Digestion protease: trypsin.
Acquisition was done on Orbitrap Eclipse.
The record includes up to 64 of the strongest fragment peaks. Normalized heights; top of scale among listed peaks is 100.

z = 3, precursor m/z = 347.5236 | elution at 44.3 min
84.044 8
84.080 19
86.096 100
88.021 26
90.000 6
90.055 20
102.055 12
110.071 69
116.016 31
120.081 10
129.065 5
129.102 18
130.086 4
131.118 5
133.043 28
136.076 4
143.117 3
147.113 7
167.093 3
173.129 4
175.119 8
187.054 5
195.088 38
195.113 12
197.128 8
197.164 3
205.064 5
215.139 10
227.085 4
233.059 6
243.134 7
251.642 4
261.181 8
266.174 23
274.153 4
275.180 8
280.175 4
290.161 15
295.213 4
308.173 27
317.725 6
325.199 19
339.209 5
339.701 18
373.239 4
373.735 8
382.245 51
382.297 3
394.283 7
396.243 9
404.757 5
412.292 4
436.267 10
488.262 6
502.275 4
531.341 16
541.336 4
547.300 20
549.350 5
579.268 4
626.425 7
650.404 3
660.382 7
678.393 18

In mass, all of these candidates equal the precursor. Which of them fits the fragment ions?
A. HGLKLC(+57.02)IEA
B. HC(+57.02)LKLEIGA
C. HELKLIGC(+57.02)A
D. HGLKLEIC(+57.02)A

Answer: D (HGLKLEIC(+57.02)A).

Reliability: very high
Labelled peaks: 84.044 -> imm(E-H2O), 84.080 -> imm(K-NH3), 86.096 -> imm(L/I), 90.055 -> y1, 102.055 -> imm(E), 110.071 -> imm(H), 133.043 -> imm(C(cam)), 167.093 -> a2, 195.088 -> b2, 215.139 -> internal LE-CO, 243.134 -> internal LE, 266.174 -> b5-H2O++, 275.180 -> b5++, 280.175 -> a3, 290.161 -> b3-H2O, 308.173 -> b3, 339.701 -> b6++, 396.243 -> b7++, 412.292 -> internal GLKL, 436.267 -> b4, 531.341 -> b5-H2O, 549.350 -> b5, 660.382 -> b6-H2O, 678.393 -> b6